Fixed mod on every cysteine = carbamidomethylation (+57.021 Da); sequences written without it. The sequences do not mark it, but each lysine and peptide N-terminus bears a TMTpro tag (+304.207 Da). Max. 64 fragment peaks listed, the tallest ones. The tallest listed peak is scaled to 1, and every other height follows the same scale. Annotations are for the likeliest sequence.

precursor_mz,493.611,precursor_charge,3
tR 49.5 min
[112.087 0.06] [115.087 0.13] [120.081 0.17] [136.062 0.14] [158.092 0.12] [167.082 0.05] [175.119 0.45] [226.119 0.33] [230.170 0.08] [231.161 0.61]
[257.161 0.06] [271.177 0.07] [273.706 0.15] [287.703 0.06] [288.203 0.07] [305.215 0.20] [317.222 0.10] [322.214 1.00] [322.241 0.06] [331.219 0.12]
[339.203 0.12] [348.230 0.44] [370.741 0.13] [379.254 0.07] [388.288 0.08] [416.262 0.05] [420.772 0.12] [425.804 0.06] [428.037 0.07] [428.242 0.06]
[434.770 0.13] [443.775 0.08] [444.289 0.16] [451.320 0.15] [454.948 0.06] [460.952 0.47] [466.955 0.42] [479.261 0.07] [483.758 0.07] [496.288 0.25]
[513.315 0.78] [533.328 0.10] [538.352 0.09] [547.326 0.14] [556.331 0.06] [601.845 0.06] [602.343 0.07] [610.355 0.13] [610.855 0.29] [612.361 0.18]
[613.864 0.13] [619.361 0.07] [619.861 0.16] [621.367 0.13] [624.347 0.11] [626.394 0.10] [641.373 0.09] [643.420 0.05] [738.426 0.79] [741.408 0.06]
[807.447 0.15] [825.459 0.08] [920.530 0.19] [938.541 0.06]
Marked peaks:
y1	175.119
y2	288.203
y3	416.262
y4	513.315
y4++	257.161
y5	641.373
y6	738.426
b1++	231.161
b2++	287.703
b5++	483.758
y1-NH3	158.092
y2-NH3	271.177
y4-NH3	496.288
y5-NH3	624.347
y7-H3PO4	807.447
y8-H3PO4	920.530
b3-H3PO4	643.420
b3-H3PO4++	322.214
b4-H3PO4++	370.741
b5-H3PO4++	434.770
b7-H3PO4++	547.326
precursor-H3PO4+++	460.952
int(PQ)	226.119
int(PQI)	339.203
Imm-R-NH3	112.087
intact tag	305.215
Top hit: RLS[Phospho]PQPQIR (confidence 99%)
Mods: phosphorylation on S3 | Formula: C55[13C]7H109N18[15N]2O19P | Explained intensity: 59% | Bonds covered: 8 of 8 | Precursor neutral mass: 1477.811 Da

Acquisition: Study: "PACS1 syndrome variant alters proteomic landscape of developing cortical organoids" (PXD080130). Taxon: Homo sapiens. Organoids were sonicated and digested with trypsin on S-Traps, then labelled in five TMTpro 16-plexes with a pooled reference channel. Peptides were split for high-pH reverse-phase fractionation (8 fractions) and Fe-NTA phosphopeptide enrichment (5 fractions), then analysed on an Orbitrap Fusion Lumos. The proteins underwent trypsin digestion. Instrument = Orbitrap Fusion Lumos; fragmentation = HCD.